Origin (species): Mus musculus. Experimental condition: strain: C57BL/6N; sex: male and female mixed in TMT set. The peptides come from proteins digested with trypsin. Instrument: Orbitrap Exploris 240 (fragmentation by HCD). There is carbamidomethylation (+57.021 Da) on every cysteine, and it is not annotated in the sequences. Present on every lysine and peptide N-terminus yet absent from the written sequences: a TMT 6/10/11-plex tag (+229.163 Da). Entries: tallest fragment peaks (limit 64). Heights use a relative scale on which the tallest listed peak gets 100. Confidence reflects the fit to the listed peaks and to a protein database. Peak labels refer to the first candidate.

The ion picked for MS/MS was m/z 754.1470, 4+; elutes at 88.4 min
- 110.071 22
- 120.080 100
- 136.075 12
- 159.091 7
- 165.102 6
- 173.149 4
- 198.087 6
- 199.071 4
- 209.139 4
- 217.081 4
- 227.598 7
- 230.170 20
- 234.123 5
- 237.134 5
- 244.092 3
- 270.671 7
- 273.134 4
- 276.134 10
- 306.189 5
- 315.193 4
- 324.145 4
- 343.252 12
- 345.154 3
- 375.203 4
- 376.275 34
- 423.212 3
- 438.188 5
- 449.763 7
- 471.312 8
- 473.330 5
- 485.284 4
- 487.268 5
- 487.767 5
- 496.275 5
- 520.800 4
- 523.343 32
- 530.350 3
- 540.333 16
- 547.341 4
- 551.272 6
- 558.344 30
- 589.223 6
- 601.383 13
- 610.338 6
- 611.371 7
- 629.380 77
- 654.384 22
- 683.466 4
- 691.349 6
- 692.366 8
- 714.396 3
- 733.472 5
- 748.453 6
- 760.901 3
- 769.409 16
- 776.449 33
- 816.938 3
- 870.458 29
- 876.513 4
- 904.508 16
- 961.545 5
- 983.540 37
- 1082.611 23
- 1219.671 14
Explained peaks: 120.080 -> imm F | 629.380 -> b4 | 983.540 -> y6 | 376.275 -> y1 | 776.449 -> b5 | 523.343 -> y2 | 558.344 -> b3 | 870.458 -> y5 | 1082.611 -> y7 | 110.071 -> imm H | 654.384 -> y3 | 230.170 -> whole tag | 904.508 -> b6 | 769.409 -> y4 | 540.333 -> b3-H2O | 1219.671 -> y8 | 601.383 -> a4 | 343.252 -> b1 | 276.134 -> internal FQ | 471.312 -> b2 | 159.091 -> imm W | 611.371 -> b4-H2O | 610.338 -> y8²⁺ | 748.453 -> a5 | 551.272 -> internal LNWH | 237.134 -> internal HV | 438.188 -> internal NWH | 217.081 -> internal SE | 209.139 -> internal HV-CO | 199.071 -> internal SE-H2O | 876.513 -> a6 | 375.203 -> internal NFL | 324.145 -> internal WH | 530.350 -> a3 | 816.938 -> y11²⁺ | 423.212 -> internal WHV | 244.092 -> internal EN
First choice: LQSAFQSENFLNWHVITDMFK
Estimated probability: 0.99
Elemental formula: C134[13C]8H211N31[15N]2O37S | Theoretical neutral mass: 3012.5573 Da | Mass error: +0.5 ppm | Bond coverage: 15 of 20 | Protein match: Keratinocyte differentiation-associated protein (Krtdap, Q3V2T4) | Position in protein: 57-77 | Neutral mass: 3012.559 Da